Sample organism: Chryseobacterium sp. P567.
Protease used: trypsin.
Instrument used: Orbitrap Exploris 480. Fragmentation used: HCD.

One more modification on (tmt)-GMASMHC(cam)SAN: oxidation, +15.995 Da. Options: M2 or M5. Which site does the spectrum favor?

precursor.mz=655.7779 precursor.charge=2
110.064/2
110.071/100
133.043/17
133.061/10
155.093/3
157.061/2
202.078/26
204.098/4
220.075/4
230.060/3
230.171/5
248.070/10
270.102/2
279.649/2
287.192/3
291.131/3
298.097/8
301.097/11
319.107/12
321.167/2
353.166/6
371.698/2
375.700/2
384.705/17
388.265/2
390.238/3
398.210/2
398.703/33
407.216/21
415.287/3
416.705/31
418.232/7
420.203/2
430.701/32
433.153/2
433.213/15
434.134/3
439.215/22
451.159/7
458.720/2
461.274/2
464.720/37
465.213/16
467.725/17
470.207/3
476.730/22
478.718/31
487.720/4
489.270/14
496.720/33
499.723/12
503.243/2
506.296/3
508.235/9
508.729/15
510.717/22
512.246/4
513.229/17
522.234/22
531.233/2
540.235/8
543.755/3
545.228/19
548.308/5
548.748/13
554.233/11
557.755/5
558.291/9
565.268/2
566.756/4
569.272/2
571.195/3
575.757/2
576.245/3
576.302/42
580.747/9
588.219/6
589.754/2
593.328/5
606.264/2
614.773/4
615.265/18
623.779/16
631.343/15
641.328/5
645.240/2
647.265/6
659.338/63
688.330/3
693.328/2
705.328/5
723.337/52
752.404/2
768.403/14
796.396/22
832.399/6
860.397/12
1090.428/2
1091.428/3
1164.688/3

It sits on M5: (tmt)-GMASM(ox)HC(cam)SAN. A modification at M5 accounts for b2 at 418.232, b3 at 489.270 and b4 at 576.302, whereas one at M2 does not.

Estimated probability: 0.99
Assignments:
| m/z | ion |
|---|---|
| 110.071 | H immonium |
| 659.338 | b5-CH4SO |
| 723.337 | b5 |
| 576.302 | b4 |
| 430.701 | b6++ |
| 796.396 | b6-CH4SO |
| 510.717 | b7++ |
| 545.228 | b8-H2O++ |
| 133.043 | C(cam) immonium |
| 623.779 | prec-CH4SO++ |
| 489.270 | b3 |
| 860.397 | b6 |
| 319.107 | C(cam)SA internal |
| 554.233 | b8++ |
| 301.097 | C(cam)SA-H2O internal |
| 133.061 | y1 |
| 580.747 | b9-H2O++ |
| 558.291 | b4-H2O |
| 451.159 | y4 |
| 418.232 | b2 |
| 588.219 | y5 |
| 647.265 | prec-NH3++ |
| 832.399 | a6 |
| 548.308 | a4 |
| 230.171 | cleaved tag |
| 705.328 | b5-H2O |
| 204.098 | y2 |
| 571.195 | y5-NH3 |
| 390.238 | a2 |
| 434.134 | y4-NH3 |
| 287.192 | b1 |
| 291.131 | y3 |
| 589.754 | b9++ |
| 461.274 | a3 |
| 433.153 | y4-H2O |